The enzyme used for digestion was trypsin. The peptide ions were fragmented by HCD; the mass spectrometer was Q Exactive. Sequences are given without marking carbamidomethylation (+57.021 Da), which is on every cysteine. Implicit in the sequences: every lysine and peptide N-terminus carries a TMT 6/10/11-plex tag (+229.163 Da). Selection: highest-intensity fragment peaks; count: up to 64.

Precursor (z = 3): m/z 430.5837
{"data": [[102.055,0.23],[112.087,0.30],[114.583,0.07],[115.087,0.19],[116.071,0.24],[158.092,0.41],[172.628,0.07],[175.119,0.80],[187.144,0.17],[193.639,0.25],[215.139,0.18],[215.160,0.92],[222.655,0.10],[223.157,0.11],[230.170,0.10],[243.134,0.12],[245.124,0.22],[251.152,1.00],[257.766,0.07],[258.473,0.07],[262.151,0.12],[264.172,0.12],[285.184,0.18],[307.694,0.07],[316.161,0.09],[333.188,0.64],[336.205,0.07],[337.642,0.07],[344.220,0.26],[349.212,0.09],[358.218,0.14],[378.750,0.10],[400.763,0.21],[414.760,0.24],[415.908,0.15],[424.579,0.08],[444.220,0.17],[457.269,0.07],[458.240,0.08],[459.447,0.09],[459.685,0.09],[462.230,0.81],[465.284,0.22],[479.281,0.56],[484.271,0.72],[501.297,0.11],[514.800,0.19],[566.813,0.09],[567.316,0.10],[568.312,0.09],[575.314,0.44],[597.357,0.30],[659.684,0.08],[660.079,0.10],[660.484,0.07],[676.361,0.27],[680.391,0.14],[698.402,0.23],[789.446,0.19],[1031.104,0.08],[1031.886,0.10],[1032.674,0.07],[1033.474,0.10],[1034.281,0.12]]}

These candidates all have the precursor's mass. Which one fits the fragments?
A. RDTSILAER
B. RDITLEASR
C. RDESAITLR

(B)
Matched fragment ions of the b and y series: 5 for A, 15 for B and 5 for C.

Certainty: high
Matched peaks:
imm. E 102.055
imm. R-NH3 112.087
y1-NH3 158.092
y1 175.119
IT-CO internal 187.144
b1 2+ 193.639
IT internal 215.139
cleaved tag 230.170
LE internal 243.134
y2-NH3 245.124
b2 2+ 251.152
y2 262.151
b3 2+ 307.694
y3-NH3 316.161
y3 333.188
b4-H2O 2+ 349.212
b4 2+ 358.218
b5 2+ 414.760
parent-H2O 3+ 424.579
y4-H2O 444.220
ITLE internal 457.269
y4 462.230
b6 2+ 479.281
b2-NH3 484.271
b2 501.297
b7 2+ 514.800
y5 575.314
b3-NH3 597.357
y6 676.361
b4-NH3 698.402
y7 789.446